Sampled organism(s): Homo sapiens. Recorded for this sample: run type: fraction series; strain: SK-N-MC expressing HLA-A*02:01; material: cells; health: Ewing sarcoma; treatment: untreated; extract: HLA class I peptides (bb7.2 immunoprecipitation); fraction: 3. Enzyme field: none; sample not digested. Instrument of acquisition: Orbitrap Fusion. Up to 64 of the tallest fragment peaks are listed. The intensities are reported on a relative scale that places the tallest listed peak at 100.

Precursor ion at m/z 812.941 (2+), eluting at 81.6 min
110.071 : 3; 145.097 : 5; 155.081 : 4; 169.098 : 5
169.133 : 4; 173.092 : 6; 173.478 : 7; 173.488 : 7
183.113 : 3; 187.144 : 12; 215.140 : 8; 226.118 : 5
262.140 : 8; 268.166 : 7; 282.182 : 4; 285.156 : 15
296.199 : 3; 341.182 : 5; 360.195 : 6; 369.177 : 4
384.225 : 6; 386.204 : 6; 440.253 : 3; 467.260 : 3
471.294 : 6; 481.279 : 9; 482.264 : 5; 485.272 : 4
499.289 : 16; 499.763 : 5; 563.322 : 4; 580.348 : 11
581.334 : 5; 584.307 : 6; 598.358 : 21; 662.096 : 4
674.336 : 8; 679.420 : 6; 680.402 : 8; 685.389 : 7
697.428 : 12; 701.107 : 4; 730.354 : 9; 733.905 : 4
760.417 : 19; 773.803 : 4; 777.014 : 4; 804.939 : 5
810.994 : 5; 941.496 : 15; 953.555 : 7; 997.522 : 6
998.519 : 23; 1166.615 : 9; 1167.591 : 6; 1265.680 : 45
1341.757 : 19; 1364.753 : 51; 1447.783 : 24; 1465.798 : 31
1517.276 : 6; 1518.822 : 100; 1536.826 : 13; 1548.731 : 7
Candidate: M(ox)LVGQGAGPLGPAVVTAA
Reliability: good, 90%
Modifications: oxidation on M1 | Formula: C71H121N19O22S | Bond coverage: 6 of 17 | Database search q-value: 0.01 | Neutral mass: 1623.867 Da
What each peak is:
110.071 : 3 "?"; 145.097 : 5 "?"; 155.081 : 4 "?"; 169.098 : 5 "?"
169.133 : 4 "?"; 173.092 : 6 "?"; 173.478 : 7 "?"; 173.488 : 7 "?"
183.113 : 3 "?"; 187.144 : 12 "?"; 215.140 : 8 "?"; 226.118 : 5 "internal AGP"
262.140 : 8 "y3+"; 268.166 : 7 "internal GPL"; 282.182 : 4 "?"; 285.156 : 15 "internal VGQ"
296.199 : 3 "b3-CH4SO+"; 341.182 : 5 "?"; 360.195 : 6 "b3+"; 369.177 : 4 "?"
384.225 : 6 "?"; 386.204 : 6 "?"; 440.253 : 3 "?"; 467.260 : 3 "?"
471.294 : 6 "?"; 481.279 : 9 "b5-CH4SO+"; 482.264 : 5 "?"; 485.272 : 4 "?"
499.289 : 16 "?"; 499.763 : 5 "?"; 563.322 : 4 "?"; 580.348 : 11 "?"
581.334 : 5 "?"; 584.307 : 6 "?"; 598.358 : 21 "?"; 662.096 : 4 "?"
674.336 : 8 "?"; 679.420 : 6 "?"; 680.402 : 8 "?"; 685.389 : 7 "y8+"
697.428 : 12 "?"; 701.107 : 4 "?"; 730.354 : 9 "b8+"; 733.905 : 4 "?"
760.417 : 19 "?"; 773.803 : 4 "?"; 777.014 : 4 "?"; 804.939 : 5 "?"
810.994 : 5 "?"; 941.496 : 15 "?"; 953.555 : 7 "?"; 997.522 : 6 "b11+"
998.519 : 23 "?"; 1166.615 : 9 "?"; 1167.591 : 6 "?"; 1265.680 : 45 "y15+"
1341.757 : 19 "?"; 1364.753 : 51 "y16+"; 1447.783 : 24 "?"; 1465.798 : 31 "?"
1517.276 : 6 "?"; 1518.822 : 100 "?"; 1536.826 : 13 "?"; 1548.731 : 7 "?"